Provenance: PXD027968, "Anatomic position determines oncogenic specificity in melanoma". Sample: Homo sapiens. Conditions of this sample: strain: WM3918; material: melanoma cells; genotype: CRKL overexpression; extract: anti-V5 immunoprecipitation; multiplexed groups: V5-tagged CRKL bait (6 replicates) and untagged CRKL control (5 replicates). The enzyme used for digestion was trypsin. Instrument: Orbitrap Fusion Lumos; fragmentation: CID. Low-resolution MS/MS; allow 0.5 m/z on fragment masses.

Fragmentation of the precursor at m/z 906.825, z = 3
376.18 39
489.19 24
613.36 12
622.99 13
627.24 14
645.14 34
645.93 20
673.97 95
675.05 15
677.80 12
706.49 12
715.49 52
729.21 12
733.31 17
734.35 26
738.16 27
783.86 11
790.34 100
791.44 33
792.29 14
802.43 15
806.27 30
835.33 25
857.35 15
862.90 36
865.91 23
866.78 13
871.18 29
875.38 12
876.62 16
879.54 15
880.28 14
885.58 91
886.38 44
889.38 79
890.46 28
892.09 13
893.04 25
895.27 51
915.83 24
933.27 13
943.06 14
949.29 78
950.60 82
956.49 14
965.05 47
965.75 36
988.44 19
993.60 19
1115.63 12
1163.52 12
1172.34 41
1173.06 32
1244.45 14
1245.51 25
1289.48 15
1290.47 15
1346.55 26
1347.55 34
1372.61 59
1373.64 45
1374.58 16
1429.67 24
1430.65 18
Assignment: (tmt)-IMLFTGGPPTQGPGM(ox)VVGDELK(tmt) 0.99
Formula: C116[13C]8H202N26[15N]2O35S2
Backbone bonds with an ion: 12 of 21
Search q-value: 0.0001
From protein: Protein transport protein Sec23B (SEC23B, Q15437)
Neutral mass: 2717.453 Da
Order not fixed by the main ion series: I1-F4, P8-T10, P13-M15, D19-E20
Peak identities:
376.18 39 y1
489.19 24 y2
613.36 12 ?
622.99 13 ?
627.24 14 ?
645.14 34 ?
645.93 20 ?
673.97 95 y11++
675.05 15 ?
677.80 12 b11-H2O++
706.49 12 ?
715.49 52 b12++
729.21 12 ?
733.31 17 y4
734.35 26 b4
738.16 27 ?
783.86 11 ?
790.34 100 y5
791.44 33 y5 13C
792.29 14 ?
802.43 15 ?
806.27 30 ?
835.33 25 b5
857.35 15 ?
862.90 36 ?
865.91 23 b15++
866.78 13 ?
871.18 29 ?
875.38 12 ?
876.62 16 ?
879.54 15 ?
880.28 14 ?
885.58 91 y15++
886.38 44 ?
889.38 79 y6
890.46 28 y6 13C
892.09 13 ?
893.04 25 ?
895.27 51 ?
915.83 24 b16++
933.27 13 ?
943.06 14 ?
949.29 78 b7
950.60 82 ?
956.49 14 ?
965.05 47 b17++
965.75 36 ?
988.44 19 y7
993.60 19 b18++
1115.63 12 b20++
1163.52 12 ?
1172.34 41 b21++
1173.06 32 ?
1244.45 14 b10
1245.51 25 ?
1289.48 15 y10
1290.47 15 y10 13C
1346.55 26 y11
1347.55 34 ?
1372.61 59 b11
1373.64 45 b11 13C
1374.58 16 ?
1429.67 24 b12
1430.65 18 b12 13C